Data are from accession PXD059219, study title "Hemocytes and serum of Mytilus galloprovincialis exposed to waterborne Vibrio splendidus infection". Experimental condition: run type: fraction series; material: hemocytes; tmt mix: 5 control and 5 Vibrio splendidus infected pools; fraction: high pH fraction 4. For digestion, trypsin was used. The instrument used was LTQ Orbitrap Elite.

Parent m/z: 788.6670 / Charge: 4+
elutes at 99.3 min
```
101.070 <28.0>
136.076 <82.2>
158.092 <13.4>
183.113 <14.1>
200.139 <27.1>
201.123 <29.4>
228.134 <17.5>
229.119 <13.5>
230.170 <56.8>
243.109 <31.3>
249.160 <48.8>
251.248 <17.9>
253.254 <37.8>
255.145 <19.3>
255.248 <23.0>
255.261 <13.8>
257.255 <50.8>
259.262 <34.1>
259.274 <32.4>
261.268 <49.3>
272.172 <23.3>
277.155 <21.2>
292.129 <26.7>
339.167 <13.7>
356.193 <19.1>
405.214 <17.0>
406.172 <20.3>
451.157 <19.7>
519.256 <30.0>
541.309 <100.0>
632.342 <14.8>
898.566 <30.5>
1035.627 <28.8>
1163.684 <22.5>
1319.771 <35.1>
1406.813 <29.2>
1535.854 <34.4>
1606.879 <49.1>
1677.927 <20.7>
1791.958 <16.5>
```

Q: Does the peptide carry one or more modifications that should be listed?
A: Yes, it is modified: a TMT 6/10/11-plex tag on K22.

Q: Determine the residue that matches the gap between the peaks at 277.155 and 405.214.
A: gap=128.059; residue=glutamine (Q); residue mass=128.059

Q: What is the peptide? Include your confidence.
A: IYQNIQDGSLDLNAAESGVQHK(tmt)PATPR (prob. 99%)

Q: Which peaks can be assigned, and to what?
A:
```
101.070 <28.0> Imm-Q
136.076 <82.2> Imm-Y
158.092 <13.4> y1-NH3
183.113 <14.1> internal SL-H2O
200.139 <27.1> internal NI-CO
201.123 <29.4> internal SL
228.134 <17.5> internal NI
229.119 <13.5> internal LD
230.170 <56.8> tag ion
243.109 <31.3> internal QN
249.160 <48.8> a2
251.248 <17.9> n/a
253.254 <37.8> n/a
255.145 <19.3> y2-NH3
255.248 <23.0> n/a
255.261 <13.8> n/a
257.255 <50.8> n/a
259.262 <34.1> n/a
259.274 <32.4> n/a
261.268 <49.3> n/a
272.172 <23.3> y2
277.155 <21.2> b2
292.129 <26.7> internal YQ
339.167 <13.7> n/a
356.193 <19.1> y3-NH3
405.214 <17.0> b3
406.172 <20.3> internal YQN
451.157 <19.7> n/a
519.256 <30.0> b4
541.309 <100.0> y5
632.342 <14.8> b5
898.566 <30.5> y6
1035.627 <28.8> y7
1163.684 <22.5> y8
1319.771 <35.1> y10
1406.813 <29.2> y11
1535.854 <34.4> y12
1606.879 <49.1> y13
1677.927 <20.7> y14
1791.958 <16.5> y15
```

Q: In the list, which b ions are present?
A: b2, b3, b4 and b5.

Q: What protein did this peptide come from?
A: Ras-related protein Rab-14 (MGAL_10B031059, A0A8B6CUP7), residues 776 to 802.